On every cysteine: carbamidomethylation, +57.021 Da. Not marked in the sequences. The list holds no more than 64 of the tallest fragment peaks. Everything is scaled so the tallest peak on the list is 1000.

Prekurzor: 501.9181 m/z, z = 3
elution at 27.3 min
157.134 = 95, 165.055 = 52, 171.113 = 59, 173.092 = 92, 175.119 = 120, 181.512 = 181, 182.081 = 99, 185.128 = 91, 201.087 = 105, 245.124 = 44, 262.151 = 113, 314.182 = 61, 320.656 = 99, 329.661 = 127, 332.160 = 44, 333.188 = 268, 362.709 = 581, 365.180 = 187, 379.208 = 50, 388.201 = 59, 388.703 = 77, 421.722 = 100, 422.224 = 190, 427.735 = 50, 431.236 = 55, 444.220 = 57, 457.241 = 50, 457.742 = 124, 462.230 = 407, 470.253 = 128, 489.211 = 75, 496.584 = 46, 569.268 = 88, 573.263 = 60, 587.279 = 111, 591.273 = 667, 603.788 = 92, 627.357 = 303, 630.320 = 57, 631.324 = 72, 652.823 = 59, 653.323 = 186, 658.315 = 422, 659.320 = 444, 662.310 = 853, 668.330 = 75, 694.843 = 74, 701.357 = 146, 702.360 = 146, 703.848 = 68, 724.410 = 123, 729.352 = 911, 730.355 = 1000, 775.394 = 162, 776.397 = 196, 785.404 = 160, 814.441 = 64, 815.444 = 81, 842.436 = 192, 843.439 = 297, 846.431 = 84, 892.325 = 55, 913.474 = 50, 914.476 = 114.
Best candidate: RAEETAALAEEASR, probability 0.99
Modifications: none
Chemical formula: C60H102N20O25
Calculated monoisotopic mass: 1502.7325 Da
Explained intensity: 52%
Bonds covered: 9 of 13
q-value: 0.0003
Source protein: Uncharacterized protein (CHLRE_17g739201v5, A8IR09)
Position in protein: 304-317
Species: Chlamydomonas reinhardtii
Order not fixed by the main ion series: R1-T5
Interpreted peaks:
157.134 = 95 int(AL-28), 165.055 = 52 unassigned, 171.113 = 59 unassigned, 173.092 = 92 int(TA), 175.119 = 120 y_1, 181.512 = 181 unassigned, 182.081 = 99 unassigned, 185.128 = 91 int(AL), 201.087 = 105 int(AE), 245.124 = 44 y_2-17, 262.151 = 113 y_2, 314.182 = 61 unassigned, 320.656 = 99 b_6-18^2, 329.661 = 127 b_6^2, 332.160 = 44 unassigned, 333.188 = 268 y_3, 362.709 = 581 unassigned, 365.180 = 187 b_7^2, 379.208 = 50 unassigned, 388.201 = 59 y_7^2, 388.703 = 77 unassigned, 421.722 = 100 b_8^2, 422.224 = 190 unassigned, 427.735 = 50 unassigned, 431.236 = 55 unassigned, 444.220 = 57 y_4-18, 457.241 = 50 b_9^2, 457.742 = 124 unassigned, 462.230 = 407 y_4, 470.253 = 128 unassigned, 489.211 = 75 unassigned, 496.584 = 46 unassigned, 569.268 = 88 b_5-18, 573.263 = 60 y_5-18, 587.279 = 111 b_5, 591.273 = 667 y_5, 603.788 = 92 unassigned, 627.357 = 303 unassigned, 630.320 = 57 a_6, 631.324 = 72 unassigned, 652.823 = 59 unassigned, 653.323 = 186 unassigned, 658.315 = 422 b_6, 659.320 = 444 unassigned, 662.310 = 853 y_6, 668.330 = 75 unassigned, 694.843 = 74 unassigned, 701.357 = 146 a_7, 702.360 = 146 unassigned, 703.848 = 68 unassigned, 724.410 = 123 unassigned, 729.352 = 911 b_7, 730.355 = 1000 unassigned, 775.394 = 162 y_7, 776.397 = 196 unassigned, 785.404 = 160 unassigned, 814.441 = 64 a_8, 815.444 = 81 unassigned, 842.436 = 192 b_8, 843.439 = 297 unassigned, 846.431 = 84 y_8, 892.325 = 55 unassigned, 913.474 = 50 b_9, 914.476 = 114 unassigned.

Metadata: Species sampled: Chlamydomonas reinhardtii. The study determines the structure of retrograde intraflagellar transport trains in Chlamydomonas cilia using cryo-electron tomography and in situ cross-linking mass spectrometry. Cilia from a temperature-sensitive dynein-2 mutant, shifted to the restrictive temperature to enrich retrograde trains, were cross-linked with DSSO during deciliation. Size-exclusion fractions of the digest were analysed by LC-MS in two independent preparations. Recorded for this sample: strain: CC-4422 (dhc1b-3, mt+); genotype: dhc1b-3 temperature-sensitive dynein-2 heavy chain mutant; material: cilia; treatment: 34 °C for 10 hours, in situ DSSO cross-linking; medium: Tris-acetate-phosphate (TAP); extract: DSSO cross-linked peptides, size exclusion chromatography fraction; fraction: SEC B12. Proteins were cut into peptides with trypsin. MS/MS acquired on Orbitrap Eclipse.